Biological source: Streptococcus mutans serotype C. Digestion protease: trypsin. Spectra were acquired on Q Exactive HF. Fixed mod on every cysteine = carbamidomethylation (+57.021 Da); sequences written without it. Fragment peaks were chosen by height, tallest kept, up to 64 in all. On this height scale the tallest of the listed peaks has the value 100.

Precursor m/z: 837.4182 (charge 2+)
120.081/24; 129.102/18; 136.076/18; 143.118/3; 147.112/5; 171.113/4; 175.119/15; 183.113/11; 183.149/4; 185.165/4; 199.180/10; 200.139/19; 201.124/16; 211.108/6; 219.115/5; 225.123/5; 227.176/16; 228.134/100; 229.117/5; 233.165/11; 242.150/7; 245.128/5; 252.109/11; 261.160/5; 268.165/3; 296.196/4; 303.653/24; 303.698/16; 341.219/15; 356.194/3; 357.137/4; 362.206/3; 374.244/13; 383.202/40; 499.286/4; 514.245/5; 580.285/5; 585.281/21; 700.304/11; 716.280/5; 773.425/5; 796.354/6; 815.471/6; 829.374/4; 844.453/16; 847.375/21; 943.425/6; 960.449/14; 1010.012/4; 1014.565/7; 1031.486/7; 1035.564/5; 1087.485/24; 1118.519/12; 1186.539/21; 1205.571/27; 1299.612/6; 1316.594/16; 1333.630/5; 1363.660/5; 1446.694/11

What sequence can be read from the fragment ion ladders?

A precursor at m/z 837.4182 with charge 2+ means a neutral mass of 1672.822 Da.

y-ion series, C-terminus onward, starting at 19.018 (water plus a proton):
y? 383.202: +364.184 = an open gap
y? 514.245: +131.043 = M
y? 585.281: +71.036 = A
y? 700.304: +115.023 = D
y? 847.375: +147.071 = F
y? 960.449: +113.074 = L/I
y? 1031.486: +71.037 = A
y? 1118.519: +87.033 = S
y? 1205.571: +87.052 = S
y? 1333.630: +128.059 = Q
Step from the last y ion to MH+: 340.20 = an open gap

b ions, from the N-terminus, starting at a proton (1.007):
b2 228.134: +227.127 = a gap that fits A + R, or L/I + N, or Q + V (order open)
b3 341.219: +113.085 = L/I

Together the steps give <gap 227.127>LQSSALFDAM<gap 364.184>, with each open stretch written as its mass. Leu and Ile weigh the same, so both are written L.

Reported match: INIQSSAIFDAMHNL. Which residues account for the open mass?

IN weighs 227.127, for the gap of 227.127.
HNL weighs 364.186, for the gap of 364.184.
Its calculated mass is 1672.824 Da, and the precursor gives 1672.822.

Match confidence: almost certain, 99%
Marked peaks: 120.081 Imm-F, 200.139 a2, 211.108 b2-NH3, 228.134 b2, 229.117 y2-NH3, 233.165 internal-IF-CO, 242.150 internal-IQ, 252.109 internal-HN, 261.160 internal-IF, 341.219 b3, 356.194 internal-NIQ, 383.202 y3, 514.245 y4, 585.281 y5, 700.304 y6, 829.374 y7-H2O, 847.375 y7, 943.425 y8-NH3, 960.449 y8, 1031.486 y9, 1118.519 y10, 1205.571 y11, 1316.594 y12-NH3, 1333.630 y12, 1446.694 y13